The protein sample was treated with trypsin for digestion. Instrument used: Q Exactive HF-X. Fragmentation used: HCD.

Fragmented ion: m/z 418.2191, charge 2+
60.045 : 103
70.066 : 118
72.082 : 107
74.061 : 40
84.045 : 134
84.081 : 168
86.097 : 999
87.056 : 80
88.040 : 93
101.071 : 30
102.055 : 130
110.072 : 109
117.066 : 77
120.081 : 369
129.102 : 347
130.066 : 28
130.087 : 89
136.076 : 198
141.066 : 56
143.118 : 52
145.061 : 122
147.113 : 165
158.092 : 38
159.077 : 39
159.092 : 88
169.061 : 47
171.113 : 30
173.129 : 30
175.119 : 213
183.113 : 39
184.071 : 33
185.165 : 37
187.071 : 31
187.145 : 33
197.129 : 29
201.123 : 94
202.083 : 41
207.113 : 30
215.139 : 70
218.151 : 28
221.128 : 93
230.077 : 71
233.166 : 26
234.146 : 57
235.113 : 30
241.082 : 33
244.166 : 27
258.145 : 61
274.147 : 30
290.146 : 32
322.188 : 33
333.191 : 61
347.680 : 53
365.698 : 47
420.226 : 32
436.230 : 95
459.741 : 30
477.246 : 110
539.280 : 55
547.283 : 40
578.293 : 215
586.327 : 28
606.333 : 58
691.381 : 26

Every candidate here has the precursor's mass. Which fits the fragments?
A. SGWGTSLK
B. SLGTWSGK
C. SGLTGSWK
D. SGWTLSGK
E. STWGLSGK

SGLTGSWK, option C. Matched ions (b and y): 3 for A, 5 for B, 8 for C, 3 for D and 1 for E.

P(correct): 99%
Peak assignments: a1 at 60.045, imm T at 74.061, imm K-NH3 at 84.081, imm L/I at 86.097, a2 at 117.066, y1-H2O at 129.102, y1-NH3 at 130.087, b2 at 145.061, y1 at 147.113, imm W at 159.092, b3 at 258.145, y2 at 333.191, y7-H2O++ at 365.698, y3 at 420.226, y4 at 477.246, y5 at 578.293, y6 at 691.381